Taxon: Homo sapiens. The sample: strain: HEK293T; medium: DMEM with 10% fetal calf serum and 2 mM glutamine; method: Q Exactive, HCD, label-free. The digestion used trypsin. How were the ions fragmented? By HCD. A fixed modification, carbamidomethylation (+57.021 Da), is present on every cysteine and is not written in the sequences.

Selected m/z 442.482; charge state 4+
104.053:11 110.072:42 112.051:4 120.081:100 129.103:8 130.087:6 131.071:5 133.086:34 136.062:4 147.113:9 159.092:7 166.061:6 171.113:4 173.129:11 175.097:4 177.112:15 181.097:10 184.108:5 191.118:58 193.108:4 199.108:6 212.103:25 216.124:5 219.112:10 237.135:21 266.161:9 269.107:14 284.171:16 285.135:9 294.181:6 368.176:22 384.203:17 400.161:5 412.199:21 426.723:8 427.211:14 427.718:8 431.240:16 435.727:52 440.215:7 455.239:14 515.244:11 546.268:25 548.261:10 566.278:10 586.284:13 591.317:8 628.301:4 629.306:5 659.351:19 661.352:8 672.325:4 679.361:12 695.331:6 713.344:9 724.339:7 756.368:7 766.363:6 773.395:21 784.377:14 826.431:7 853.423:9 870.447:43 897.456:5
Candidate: AFVHMPTLPNLDFHK
Assignment confidence: confident, 99%
Modifications: none
Chemical formula: C83H123N21O20S
Theoretical neutral mass: 1765.8974 Da
Explained intensity: 76%
Species: Homo sapiens
Observed mass: 1765.899 Da
Stretches of unproven order: A1-F2, V3-H4, P6-T7
Labelled peaks: 104.053: imm. M; 110.072: imm. H; 120.081: imm. F; 129.103: y1-18; 130.087: y1-17; 147.113: y1; 171.113: internal PT-28; 181.097: internal PT-18; 184.108: internal PN-28; 191.118: a2; 199.108: internal PT; 212.103: internal PN; 216.124: y3(2+); 219.112: b2; 237.135: internal VH; 266.161: y2-18; 269.107: internal HM; 284.171: y2; 285.135: internal FH; 368.176: internal VHM; 384.203: internal FVH; 400.161: internal DFH; 426.723: y7-18(2+); 427.211: y7-17(2+); 431.240: y3; 435.727: y7(2+); 440.215: internal PNLD; 455.239: b4; 515.244: internal FVHM; 546.268: y4; 586.284: b5; 591.317: y10(2+); 659.351: y5; 724.339: internal PNLDFH; 756.368: y6-17; 773.395: y6; 784.377: b7; 853.423: y7-17; 870.447: y7